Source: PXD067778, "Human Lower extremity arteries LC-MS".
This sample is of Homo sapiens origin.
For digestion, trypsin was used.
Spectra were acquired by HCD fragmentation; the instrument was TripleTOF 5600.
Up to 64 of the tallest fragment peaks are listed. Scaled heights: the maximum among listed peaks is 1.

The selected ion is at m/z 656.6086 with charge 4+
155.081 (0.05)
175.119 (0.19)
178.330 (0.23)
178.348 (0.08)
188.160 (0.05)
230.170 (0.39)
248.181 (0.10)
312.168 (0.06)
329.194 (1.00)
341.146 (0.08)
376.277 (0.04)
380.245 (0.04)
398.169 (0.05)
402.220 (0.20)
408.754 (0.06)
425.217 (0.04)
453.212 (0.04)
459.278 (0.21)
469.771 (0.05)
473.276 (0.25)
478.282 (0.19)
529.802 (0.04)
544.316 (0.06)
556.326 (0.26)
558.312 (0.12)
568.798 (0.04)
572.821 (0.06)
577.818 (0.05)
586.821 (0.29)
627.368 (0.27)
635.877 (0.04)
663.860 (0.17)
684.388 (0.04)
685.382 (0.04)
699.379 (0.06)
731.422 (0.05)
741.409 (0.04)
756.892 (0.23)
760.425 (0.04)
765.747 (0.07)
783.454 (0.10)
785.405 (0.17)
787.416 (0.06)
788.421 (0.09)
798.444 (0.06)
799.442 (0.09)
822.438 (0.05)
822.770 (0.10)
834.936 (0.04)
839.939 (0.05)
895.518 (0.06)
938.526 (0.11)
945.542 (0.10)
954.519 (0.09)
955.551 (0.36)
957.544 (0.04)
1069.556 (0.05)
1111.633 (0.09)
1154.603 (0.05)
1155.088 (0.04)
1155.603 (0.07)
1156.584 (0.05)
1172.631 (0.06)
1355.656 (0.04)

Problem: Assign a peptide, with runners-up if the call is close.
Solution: [+229.1629]-GDK[+229.1629]GEP[+15.9949]GGPGADGVPGK[+229.1629]DGPR
Confidence: 90%
Also possible: none in contention

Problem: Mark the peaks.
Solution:
155.081 int GP
175.119 y1
230.170 intact tag
312.168 y3-NH3
329.194 y3
341.146 int PGAD
380.245 b3^2+
398.169 int PGADG
402.220 b2
408.754 b4^2+
453.212 int P[+15.9949]GGPGA
469.771 y7-NH3^2+
473.276 b5^2+
478.282 y7^2+
529.802 b6^2+
556.326 y9^2+
558.312 b7^2+
577.818 b8-H2O^2+
586.821 b8^2+
627.368 int PGK[+229.1629]D
663.860 b10^2+
684.388 int PGK[+229.1629]DG
699.379 b11^2+
741.409 y19^3+
756.892 b12^2+
765.747 b18^3+
785.405 b13^2+
834.936 b14^2+
839.939 y16^2+
938.526 y7-NH3
945.542 b5
955.551 y7
1111.633 y9
1155.603 b8-NH3
1172.631 b8